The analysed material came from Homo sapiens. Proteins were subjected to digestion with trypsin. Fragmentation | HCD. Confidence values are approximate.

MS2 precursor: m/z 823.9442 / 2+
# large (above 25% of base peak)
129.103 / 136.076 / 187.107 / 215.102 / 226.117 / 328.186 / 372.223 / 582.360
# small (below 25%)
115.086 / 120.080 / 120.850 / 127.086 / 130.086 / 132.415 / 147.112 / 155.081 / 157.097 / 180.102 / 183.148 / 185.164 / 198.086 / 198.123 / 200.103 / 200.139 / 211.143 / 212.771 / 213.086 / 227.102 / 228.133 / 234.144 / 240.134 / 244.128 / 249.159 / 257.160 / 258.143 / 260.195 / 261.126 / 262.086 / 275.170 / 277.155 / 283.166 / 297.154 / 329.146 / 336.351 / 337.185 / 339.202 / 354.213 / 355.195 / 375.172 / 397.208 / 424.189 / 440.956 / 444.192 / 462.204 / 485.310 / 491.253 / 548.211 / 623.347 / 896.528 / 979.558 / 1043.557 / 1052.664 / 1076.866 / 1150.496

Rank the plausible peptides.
{"DVLYLM[Oxidation]NSIPLPQK": 0.99}

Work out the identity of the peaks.
y1-H2O = 129.10, y1-NH3 = 130.09, immonium Y = 136.08, y1 = 147.11, internal-IP-CO = 183.15, a2 = 187.11, internal-PQ-CO = 198.12, internal-IP = 211.14, b2 = 215.10, internal-PQ = 226.12, internal-LY-CO = 249.16, y2-H2O = 257.16, y2-NH3 = 258.14, internal-LM[Oxidation] = 261.13, internal-M[Oxidation]N = 262.09, y2 = 275.17, internal-LY = 277.16, b3 = 328.19, internal-LPQ = 339.20, y3-H2O = 354.21, y3-NH3 = 355.20, y3 = 372.22, internal-LM[Oxidation]N = 375.17, internal-YLM[Oxidation] = 424.19, internal-LM[Oxidation]NS = 462.20, y4 = 485.31, b4 = 491.25, y5 = 582.36, y8 = 896.53, y9-CH4SO = 979.56, y9 = 1043.56

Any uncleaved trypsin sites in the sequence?
Missed sites: 0.

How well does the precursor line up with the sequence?
Against the calculated m/z of 823.9447, the error is -0.7 ppm.

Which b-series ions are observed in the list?
b2, b3 and b4.

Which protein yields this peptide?
Intermembrane lipid transfer protein VPS13C (VPS13C, Q709C8), residues 824 to 837.